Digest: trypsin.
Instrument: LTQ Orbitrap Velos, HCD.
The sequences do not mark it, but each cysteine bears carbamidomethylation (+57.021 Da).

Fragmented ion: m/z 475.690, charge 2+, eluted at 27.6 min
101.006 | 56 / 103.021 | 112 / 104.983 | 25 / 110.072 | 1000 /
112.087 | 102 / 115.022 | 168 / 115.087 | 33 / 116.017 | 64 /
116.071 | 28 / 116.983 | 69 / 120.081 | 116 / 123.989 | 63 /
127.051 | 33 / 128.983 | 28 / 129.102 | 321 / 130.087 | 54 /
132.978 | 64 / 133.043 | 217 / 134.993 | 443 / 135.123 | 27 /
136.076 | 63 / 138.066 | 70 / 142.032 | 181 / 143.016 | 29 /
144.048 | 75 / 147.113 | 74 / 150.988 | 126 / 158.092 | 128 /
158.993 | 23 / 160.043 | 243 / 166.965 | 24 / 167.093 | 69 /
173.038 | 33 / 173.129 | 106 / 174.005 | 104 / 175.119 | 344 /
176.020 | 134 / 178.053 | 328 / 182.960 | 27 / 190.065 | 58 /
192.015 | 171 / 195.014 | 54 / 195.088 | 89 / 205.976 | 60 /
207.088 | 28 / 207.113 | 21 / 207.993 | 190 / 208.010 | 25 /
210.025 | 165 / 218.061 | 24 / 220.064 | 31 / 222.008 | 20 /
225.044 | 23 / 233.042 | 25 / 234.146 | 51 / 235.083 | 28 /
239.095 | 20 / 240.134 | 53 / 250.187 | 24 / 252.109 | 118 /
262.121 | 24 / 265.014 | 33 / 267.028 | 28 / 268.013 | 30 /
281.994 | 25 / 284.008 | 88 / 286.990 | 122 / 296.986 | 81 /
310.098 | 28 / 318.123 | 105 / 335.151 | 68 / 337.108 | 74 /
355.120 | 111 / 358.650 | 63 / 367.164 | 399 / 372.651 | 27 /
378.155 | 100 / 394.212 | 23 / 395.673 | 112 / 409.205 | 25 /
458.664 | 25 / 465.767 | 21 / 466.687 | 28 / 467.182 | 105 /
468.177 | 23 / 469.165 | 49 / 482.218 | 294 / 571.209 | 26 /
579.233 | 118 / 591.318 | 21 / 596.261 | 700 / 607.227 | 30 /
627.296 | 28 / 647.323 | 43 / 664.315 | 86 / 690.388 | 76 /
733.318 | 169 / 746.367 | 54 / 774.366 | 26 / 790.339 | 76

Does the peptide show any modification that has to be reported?
None to report.

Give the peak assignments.
| m/z | ion |
|---|---|
| 175.119 | y(1) +R |
| 335.151 | y(2) +C |
| 482.218 | y(3) +F |
| 596.261 | y(4) +N |
| 733.318 | y(5) +H |
| 367.164 | y(5)^2 |
| 790.339 | y(6) +G |
| 395.673 | y(6)^2 |
| 218.061 | b(2) +CG |
| 355.120 | b(3) +H |
| 469.165 | b(4) +N |
| 235.083 | b(4)^2 |
| 158.092 | y(1)-NH3 |
| 318.123 | y(2)-NH3 |
| 579.233 | y(4)-NH3 |
| 358.650 | y(5)-NH3^2 |
| 337.108 | b(3)-H2O |
| 133.043 | a(1) |
| 190.065 | a(2) |
| 466.687 | precursor-H2O^2 |
| 467.182 | precursor-NH3^2 |
| 167.093 | int GH-CO |
| 195.088 | int GH |
| 252.109 | int HN |
| 262.121 | int NF |
| 110.072 | imm. H |
| 112.087 | imm. R-NH3 |
| 120.081 | imm. F |

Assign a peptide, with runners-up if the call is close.
CGHNFCR - near certain

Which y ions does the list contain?
y1, y2, y3, y4, y5 and y6.

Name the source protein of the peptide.
E3 ubiquitin-protein ligase TRIM35 (Trim35, Q8C006), residues 36 to 42; the same sequence is also encoded elsewhere (other genes: 6).

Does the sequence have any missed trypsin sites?
There are none.

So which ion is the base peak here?
The m/z 110.072 peak is imm. H, meaning the immonium ion of histidine.